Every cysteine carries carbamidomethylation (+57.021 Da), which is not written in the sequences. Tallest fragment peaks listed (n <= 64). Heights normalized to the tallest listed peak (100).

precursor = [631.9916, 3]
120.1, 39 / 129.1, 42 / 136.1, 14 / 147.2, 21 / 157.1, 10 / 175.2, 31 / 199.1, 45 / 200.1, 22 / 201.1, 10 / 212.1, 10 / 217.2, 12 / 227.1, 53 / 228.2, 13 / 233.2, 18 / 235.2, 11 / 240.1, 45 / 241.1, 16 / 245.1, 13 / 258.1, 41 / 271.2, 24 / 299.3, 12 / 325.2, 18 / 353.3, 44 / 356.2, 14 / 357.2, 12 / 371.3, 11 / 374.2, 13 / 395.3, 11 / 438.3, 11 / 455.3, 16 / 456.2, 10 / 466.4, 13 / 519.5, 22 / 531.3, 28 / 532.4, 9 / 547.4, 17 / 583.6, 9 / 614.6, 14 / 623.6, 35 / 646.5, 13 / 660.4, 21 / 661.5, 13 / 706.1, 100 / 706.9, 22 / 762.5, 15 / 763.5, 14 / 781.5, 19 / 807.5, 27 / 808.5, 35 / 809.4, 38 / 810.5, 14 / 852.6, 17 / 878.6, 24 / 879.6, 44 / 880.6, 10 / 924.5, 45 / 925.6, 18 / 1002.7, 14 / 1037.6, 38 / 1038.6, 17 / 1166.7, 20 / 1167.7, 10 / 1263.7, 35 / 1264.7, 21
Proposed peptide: EQIIFPEIDYDKIDR (almost certain, 99%)
Mods: none
Formula: C86H132N20O28
Precursor error: +0.5 ppm
Explained intensity: 47%
Cleavages seen: 11 of 14
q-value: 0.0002
From protein: Large ribosomal subunit protein uL5 (rplE, P57579)
Position in protein: 134-148
Residues the ladder does not order: E1-Q2, K12-D14
Annotated peaks: [(706.1, "y11++"), (240.1, "b2-H2O"), (924.5, "y7"), (353.3, "b3-H2O"), (258.1, "b2"), (120.1, "F immonium"), (1037.6, "y8"), (809.4, "y6"), (1263.7, "y10"), (175.2, "y1"), (531.3, "y4"), (519.5, "y8++"), (1264.7, "y10 isotope"), (1166.7, "y9"), (925.6, "y7 isotope"), (1038.6, "y8 isotope"), (762.5, "y12++"), (136.1, "Y immonium"), (810.5, "y6 isotope"), (646.5, "y5"), (466.4, "b4-H2O"), (371.3, "b3"), (1167.7, "y9 isotope"), (532.4, "y4 isotope")]

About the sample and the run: Sample species: Buchnera aphidicola str. APS (Acyrthosiphon pisum). The sample: strain: APS (symbiont of Acyrthosiphon pisum); material: Buchnera cells isolated from pea aphids; host: Acyrthosiphon pisum line LSR1, 4th instar. Proteolysis: trypsin. Tandem mass spectra were obtained on Orbitrap Fusion. Fragment masses are of low resolution, good to about 0.5 m/z.